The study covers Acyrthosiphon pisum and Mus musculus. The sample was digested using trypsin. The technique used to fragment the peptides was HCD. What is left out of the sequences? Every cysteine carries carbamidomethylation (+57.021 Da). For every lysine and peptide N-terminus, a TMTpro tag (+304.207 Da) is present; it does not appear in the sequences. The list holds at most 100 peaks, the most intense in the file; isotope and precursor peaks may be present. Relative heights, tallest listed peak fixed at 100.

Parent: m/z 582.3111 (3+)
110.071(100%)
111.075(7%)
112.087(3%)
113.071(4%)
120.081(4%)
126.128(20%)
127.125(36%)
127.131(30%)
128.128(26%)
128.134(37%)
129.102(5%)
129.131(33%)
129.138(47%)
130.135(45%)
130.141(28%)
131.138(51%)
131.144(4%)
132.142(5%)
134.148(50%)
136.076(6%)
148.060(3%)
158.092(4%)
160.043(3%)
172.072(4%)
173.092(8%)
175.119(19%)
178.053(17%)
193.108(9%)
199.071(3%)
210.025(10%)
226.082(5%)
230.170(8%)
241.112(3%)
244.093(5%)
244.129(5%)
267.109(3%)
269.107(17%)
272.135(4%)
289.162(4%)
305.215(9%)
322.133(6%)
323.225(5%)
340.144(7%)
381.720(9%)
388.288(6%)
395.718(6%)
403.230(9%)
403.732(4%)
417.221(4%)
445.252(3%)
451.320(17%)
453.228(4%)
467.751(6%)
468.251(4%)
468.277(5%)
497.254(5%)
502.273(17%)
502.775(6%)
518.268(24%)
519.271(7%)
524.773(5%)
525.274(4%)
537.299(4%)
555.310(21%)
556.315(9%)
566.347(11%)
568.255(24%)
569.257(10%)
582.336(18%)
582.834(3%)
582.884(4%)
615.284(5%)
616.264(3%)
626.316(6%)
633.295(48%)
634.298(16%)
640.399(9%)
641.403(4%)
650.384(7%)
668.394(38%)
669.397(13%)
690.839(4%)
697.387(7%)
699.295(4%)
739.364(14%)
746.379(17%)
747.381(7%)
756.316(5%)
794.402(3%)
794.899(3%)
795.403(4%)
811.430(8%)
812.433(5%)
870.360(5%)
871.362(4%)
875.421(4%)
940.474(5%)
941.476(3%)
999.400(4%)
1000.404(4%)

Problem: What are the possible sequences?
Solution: YSLHENMDK
Est. probability: 99%

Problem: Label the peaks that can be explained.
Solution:
110.071  imm. H
131.138  reporter
134.148  reporter
129.138  reporter
130.135  reporter
668.394  b3
128.134  reporter
127.125  reporter
129.131  reporter
127.131  reporter
130.141  reporter
128.128  reporter
555.310  b2
126.128  reporter
451.320  y1
669.397  b3 M+1
566.347  y2
305.215  tag ion
640.399  a3
556.315  b2 M+1
403.230  b4^2
811.430  y4
650.384  b3-18
697.387  y3
111.075  imm. H M+1
136.076  imm. Y
467.751  b5^2
940.474  y5
468.277  b1
524.773  b6^2
132.142  reporter
812.433  y4 M+1
131.144  reporter
403.732  b4^2 M+1
525.274  b6^2 M+1
537.299  b2-18
641.403  a3 M+1
468.251  b5^2 M+1
794.402  y4-17
941.476  y5 M+1

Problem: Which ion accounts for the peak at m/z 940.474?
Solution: m/z 940.474 is due to y5, that is, the last 5 residues (ENMDK), charge 1+.

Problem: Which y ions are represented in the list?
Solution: y1, y2, y3, y4 and y5.